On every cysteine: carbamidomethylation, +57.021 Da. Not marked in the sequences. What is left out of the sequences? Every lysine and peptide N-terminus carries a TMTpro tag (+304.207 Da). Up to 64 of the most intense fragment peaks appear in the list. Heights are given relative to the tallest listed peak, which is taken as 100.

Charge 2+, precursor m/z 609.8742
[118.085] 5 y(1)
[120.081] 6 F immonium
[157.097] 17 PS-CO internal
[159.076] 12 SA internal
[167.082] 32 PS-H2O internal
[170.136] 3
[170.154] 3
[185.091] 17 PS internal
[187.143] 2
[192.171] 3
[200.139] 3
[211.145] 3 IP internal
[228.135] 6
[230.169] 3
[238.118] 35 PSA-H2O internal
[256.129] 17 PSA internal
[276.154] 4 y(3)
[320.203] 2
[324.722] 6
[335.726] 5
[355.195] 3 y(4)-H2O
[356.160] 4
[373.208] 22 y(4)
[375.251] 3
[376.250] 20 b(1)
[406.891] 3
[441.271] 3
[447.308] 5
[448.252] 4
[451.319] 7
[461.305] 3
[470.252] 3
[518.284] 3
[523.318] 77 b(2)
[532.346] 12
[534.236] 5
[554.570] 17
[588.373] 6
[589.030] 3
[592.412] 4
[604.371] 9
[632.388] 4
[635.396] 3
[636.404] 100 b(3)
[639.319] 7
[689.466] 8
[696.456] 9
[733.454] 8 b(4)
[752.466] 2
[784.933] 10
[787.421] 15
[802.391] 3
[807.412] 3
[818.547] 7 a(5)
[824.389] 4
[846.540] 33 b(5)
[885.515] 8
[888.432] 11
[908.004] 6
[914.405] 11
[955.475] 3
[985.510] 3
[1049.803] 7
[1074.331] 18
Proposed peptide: AFIPLPSAV [0.99]
PTMs: only the fixed ones; Protein match: Epimerase family protein SDR39U1 (SDR39U1, Q9NRG7); Observed mass: 1217.734 Da; Order not fixed by the main ion series: S7-A8

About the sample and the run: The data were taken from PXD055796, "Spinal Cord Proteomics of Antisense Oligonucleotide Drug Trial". Sample source (organism): Homo sapiens. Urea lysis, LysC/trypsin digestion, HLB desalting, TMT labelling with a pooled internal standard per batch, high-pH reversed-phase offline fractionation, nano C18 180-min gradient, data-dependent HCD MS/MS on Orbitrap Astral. Conditions of this sample: run type: fraction series; material: spinal cord tissue; extract: high-pH reversed-phase peptide fraction; fraction: 23. Digested with trypsin. MS2 spectra: HCD, acquired on Orbitrap Astral.